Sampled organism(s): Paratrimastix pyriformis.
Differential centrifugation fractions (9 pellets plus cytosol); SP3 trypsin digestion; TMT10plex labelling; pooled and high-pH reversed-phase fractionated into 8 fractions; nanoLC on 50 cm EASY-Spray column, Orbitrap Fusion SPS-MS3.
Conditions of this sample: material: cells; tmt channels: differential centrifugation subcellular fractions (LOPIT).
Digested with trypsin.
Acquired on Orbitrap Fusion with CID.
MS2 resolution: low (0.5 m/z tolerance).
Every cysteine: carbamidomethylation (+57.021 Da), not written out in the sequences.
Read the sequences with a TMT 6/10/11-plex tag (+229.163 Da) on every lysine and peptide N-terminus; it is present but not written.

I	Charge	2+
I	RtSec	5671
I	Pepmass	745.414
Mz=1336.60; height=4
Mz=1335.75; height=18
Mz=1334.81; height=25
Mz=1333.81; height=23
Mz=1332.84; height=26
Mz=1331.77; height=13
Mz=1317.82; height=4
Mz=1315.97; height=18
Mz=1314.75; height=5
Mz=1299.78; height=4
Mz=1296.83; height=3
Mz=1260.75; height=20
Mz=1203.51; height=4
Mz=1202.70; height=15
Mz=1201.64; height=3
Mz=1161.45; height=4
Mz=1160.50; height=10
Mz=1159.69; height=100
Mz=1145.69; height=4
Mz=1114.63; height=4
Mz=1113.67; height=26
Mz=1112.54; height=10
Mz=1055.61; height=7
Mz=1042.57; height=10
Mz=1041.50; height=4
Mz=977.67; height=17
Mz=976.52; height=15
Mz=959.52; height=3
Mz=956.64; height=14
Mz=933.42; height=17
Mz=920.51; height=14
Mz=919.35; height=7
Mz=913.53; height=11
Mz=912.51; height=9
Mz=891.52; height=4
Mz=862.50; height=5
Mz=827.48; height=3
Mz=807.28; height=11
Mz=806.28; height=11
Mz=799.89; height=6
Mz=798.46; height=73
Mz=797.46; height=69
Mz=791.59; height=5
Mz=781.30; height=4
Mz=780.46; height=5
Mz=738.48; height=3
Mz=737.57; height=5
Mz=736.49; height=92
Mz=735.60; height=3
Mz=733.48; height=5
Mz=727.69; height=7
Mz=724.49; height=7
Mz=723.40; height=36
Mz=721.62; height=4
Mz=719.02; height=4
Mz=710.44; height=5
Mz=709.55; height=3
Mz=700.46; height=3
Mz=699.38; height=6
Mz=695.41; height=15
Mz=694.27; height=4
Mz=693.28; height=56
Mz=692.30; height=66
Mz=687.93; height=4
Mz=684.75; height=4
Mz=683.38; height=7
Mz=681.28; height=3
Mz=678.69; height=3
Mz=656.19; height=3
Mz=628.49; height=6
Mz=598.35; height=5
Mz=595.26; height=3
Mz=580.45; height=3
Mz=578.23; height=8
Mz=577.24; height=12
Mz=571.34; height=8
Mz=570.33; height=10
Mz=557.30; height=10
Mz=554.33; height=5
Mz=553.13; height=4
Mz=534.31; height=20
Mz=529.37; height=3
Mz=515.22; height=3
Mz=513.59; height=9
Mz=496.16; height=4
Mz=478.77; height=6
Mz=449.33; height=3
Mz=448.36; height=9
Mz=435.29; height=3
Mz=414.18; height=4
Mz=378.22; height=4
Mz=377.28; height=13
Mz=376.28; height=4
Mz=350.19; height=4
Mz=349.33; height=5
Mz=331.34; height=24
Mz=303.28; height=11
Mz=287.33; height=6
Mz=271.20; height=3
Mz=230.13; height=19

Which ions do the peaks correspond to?
435.29 y3
534.31 y4
791.59 y6
862.50 y7
933.42 y8
1159.69 y10
331.34 b1
557.30 b3
628.49 b4
699.38 b5
827.48 b6
956.64 b7
1055.61 b8
1202.70 b9
1315.97 b10
271.20 y2-NH3
303.28 a1
529.37 a3
736.49 precursor-H2O²⁺
700.46 b5 iso1
1160.50 y10 iso1
1203.51 b9 iso1

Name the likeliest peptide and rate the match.
#1 TPEAAQEVFLR	almost certain, 99%

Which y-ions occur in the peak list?
y3, y4, y6, y7, y8 and y10.

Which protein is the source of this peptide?
TRF2/HOY1 PH-like domain-containing protein (PAPYR_10708, A0ABQ8U761), residues 230 to 240.

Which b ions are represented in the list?
b1, b3, b4, b5, b6, b7, b8, b9 and b10.

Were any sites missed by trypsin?
None were missed.